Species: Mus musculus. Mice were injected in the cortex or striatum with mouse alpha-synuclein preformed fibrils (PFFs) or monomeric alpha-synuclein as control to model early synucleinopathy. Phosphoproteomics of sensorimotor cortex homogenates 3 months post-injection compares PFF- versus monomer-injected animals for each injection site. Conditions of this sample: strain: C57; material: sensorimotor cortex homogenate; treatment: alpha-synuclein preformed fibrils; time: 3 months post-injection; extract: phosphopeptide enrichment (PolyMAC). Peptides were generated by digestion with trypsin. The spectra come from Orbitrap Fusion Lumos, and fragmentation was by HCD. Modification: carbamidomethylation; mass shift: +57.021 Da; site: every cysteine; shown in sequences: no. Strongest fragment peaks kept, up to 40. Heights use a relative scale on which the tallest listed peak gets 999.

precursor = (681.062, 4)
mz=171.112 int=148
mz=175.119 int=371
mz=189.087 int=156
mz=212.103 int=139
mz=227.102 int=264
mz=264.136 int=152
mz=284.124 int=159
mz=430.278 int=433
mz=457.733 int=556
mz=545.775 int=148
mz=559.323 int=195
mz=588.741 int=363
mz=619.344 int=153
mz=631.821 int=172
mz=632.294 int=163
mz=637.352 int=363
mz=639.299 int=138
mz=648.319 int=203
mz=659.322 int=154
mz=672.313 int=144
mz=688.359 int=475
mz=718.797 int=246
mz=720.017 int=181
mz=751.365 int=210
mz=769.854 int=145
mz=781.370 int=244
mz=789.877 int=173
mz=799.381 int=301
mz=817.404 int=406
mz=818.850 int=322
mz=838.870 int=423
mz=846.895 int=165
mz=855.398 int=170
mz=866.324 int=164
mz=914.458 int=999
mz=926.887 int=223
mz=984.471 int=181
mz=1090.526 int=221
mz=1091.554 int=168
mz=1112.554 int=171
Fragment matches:
171.11,b2
175.12,y1
227.10,int(PE)
284.12,int(PDA)
430.28,y4
457.73,y8++
559.32,y5
688.36,y6
781.37,b7-H2O
789.88,b15-H3PO4++
799.38,b7
817.40,y7
838.87,b15++
855.40,b16-H3PO4++
914.46,y8
984.47,b9
1112.55,b10
Proposed peptides:
1) VADEDRLGQKS[Phospho]PDANMPEEEGVVR	90%
PTMs: phosphorylation on S11
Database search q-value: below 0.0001
Stretches of unproven order: V1-A2, D3-L7, G8-Q9, S11-N15, G21-V23